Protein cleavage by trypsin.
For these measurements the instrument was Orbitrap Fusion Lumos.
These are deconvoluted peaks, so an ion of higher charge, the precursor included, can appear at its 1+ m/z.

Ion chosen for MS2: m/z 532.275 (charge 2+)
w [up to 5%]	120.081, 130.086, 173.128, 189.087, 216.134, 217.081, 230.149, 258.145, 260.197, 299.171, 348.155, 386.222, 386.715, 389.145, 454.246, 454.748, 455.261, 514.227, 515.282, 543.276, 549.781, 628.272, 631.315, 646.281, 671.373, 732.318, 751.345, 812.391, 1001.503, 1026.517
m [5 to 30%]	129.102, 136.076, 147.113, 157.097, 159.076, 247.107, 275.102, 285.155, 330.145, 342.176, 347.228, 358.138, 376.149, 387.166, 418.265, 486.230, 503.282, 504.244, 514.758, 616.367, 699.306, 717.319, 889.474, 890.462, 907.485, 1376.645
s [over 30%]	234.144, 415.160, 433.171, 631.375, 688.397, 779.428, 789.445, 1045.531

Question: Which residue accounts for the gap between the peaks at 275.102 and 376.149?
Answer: They sit 101.047 apart, and that matches threonine (T) (residue mass 101.048).

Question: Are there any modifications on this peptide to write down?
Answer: Yes, report cyclisation to pyroglutamate on the N-terminus.

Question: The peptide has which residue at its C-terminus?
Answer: Lysine, i.e. K.

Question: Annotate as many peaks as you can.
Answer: y1-H2O at 129.102, y1-NH3 at 130.086, imm Y at 136.076, y1 at 147.113, GV internal at 157.097, TG internal at 159.076, y2-H2O at 216.134, y2 at 234.144, a2 at 247.107, y5-NH3^2 at 258.145, b2 at 275.102, VNA internal at 285.155, NAI internal at 299.171, GVNA internal at 342.176, y3 at 347.228, a3 at 348.155, b3-H2O at 358.138, b3 at 376.149, y8-H2O^2 at 386.222, y8-NH3^2 at 386.715, b4-H2O at 415.160, y4 at 418.265, b4 at 433.171, b5-H2O at 514.227, y5-NH3 at 515.282, b6-H2O at 628.272, y6 at 631.375, b6 at 646.281, y7-NH3 at 671.373, y7 at 688.397, b7-H2O at 699.306, b7 at 717.319, y8 at 789.445, b8-H2O at 812.391

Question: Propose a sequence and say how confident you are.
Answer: [-17.0265]-QYTGVNAISK
Posterior probability: 99%

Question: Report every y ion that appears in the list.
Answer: y1, y2, y3, y4, y6, y7 and y8.

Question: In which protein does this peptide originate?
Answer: Actin-related protein 3 (Actr3, Q99JY9), residues 255 to 264.

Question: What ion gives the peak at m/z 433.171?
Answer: You are looking at b4 at m/z 433.171, which corresponds to the first 4 residues (QYTG), charge 1+.

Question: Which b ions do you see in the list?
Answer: b2, b3, b4, b6 and b7.